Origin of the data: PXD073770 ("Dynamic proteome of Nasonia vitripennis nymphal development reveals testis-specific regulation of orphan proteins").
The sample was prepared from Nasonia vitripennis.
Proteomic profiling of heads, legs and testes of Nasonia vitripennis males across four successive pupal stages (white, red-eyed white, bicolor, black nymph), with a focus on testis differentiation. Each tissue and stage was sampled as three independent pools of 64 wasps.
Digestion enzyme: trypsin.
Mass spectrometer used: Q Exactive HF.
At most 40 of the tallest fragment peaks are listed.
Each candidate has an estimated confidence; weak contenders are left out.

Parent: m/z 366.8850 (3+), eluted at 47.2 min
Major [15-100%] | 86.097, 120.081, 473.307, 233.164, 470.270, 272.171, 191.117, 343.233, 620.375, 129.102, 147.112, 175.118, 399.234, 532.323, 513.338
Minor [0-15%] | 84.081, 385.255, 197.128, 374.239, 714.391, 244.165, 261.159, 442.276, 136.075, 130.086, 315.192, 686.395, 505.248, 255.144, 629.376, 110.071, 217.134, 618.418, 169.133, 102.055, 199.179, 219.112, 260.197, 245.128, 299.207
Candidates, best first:
- RIEAPFIPR (99%)
Modifications: none
Chemical formula: C51H83N15O12
Theoretical neutral mass: 1097.6346 Da
Mass error: -1.3 ppm
Share of listed intensity explained: 63%
Backbone bonds with an ion: 6 of 8
Residues the ladder does not order: R1-E3
Peaks accounted for:
L/I immonium	86.097
F immonium	120.081
internal FI-CO	233.164
b4	470.270
y2	272.171
b3-H2O++	191.117
y1	175.118
b3	399.234
y4	532.323
y3	385.255
b6	714.391
internal FI	261.159
a4	442.276
y5++	315.192
a6	686.395
y2-NH3	255.144
y5	629.376
internal PF-CO	217.134
E immonium	102.055
internal PF	245.128